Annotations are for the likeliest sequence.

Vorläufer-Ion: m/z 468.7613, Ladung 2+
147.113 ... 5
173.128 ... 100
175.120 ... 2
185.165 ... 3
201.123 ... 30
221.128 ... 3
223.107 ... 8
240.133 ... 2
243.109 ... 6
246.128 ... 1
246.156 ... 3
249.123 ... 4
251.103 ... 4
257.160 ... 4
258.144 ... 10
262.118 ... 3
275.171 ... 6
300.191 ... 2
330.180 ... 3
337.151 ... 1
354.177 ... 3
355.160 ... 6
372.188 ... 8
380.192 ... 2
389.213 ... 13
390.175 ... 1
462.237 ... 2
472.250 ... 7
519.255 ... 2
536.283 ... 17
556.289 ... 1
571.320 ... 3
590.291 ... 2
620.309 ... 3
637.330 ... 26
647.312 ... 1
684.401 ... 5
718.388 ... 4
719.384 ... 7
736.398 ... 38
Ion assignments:
147.113: y1
275.171: y2
389.213: y3
536.283: y4
637.330: y5
736.398: y6
201.123: b2
300.191: b3
257.160: y2-H2O
258.144: y2-NH3
372.188: y3-NH3
519.255: y4-NH3
620.309: y5-NH3
718.388: y6-H2O
173.128: a2
221.128: internal TF-CO
243.109: internal NQ
249.123: internal TF
262.118: internal FN
390.175: internal FNQ
462.237: internal VTFN
First choice: SIVTFNQK
Reliability: high
Competing matches: none found
Mods: none
Error: +0.4 ppm
Share of listed intensity explained: 82%
Backbone bonds with an ion: 6 of 7
Taxon: Bdellovibrio bacteriovorus
Measured neutral mass: 935.508 Da
Order not shown by the fragments: S1-I2

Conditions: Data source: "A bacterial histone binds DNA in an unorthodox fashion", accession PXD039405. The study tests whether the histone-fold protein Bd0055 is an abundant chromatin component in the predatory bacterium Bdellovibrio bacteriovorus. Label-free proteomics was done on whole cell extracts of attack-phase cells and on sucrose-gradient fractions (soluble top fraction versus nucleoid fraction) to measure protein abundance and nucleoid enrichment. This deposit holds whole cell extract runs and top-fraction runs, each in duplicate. Experimental condition: organism: Bdellovibrio bacteriovorus; material: cells; extract: whole cell extract; method: Q Exactive, HCD, 120 min gradient. Peptides were generated by digestion with trypsin. The fragments were produced by HCD.